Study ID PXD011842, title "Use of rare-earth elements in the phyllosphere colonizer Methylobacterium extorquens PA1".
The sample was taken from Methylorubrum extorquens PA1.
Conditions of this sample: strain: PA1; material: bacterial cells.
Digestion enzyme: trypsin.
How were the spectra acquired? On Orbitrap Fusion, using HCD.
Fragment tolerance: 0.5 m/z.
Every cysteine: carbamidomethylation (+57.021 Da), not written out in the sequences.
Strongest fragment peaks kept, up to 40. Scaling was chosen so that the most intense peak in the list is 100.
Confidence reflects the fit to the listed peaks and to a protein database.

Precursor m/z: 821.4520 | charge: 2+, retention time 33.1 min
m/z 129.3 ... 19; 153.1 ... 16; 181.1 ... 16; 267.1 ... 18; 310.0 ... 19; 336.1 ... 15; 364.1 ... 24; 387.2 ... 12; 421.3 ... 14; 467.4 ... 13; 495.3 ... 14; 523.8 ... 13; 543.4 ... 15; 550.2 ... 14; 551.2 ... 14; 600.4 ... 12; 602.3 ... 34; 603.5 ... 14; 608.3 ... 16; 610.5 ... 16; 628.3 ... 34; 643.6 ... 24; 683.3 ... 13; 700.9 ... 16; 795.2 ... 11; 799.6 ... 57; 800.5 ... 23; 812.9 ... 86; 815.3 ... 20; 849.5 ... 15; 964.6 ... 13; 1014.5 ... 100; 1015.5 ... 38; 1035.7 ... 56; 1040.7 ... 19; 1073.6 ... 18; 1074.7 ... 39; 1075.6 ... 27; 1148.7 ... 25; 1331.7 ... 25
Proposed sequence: LKGETVPMAIPSDRK, fairly confident, 90%
Chemical formula: C71H124N20O22S | Calculated mass: 1640.8920 Da | Mass error: -1.5 ppm | Explained intensity: 41% | Bonds covered: 4 of 14 | Species: Methylorubrum extorquens | Neutral mass: 1640.889 Da
Fragment matches:
129.3	y1-H2O
600.4	a6
602.3	y5
603.5	y5 isotope
608.3	y11^2+
610.5	b6-H2O
628.3	b6
700.9	y13^2+
812.9	parent-H2O^2+
1014.5	y9
1015.5	y9 isotope
1040.7	b10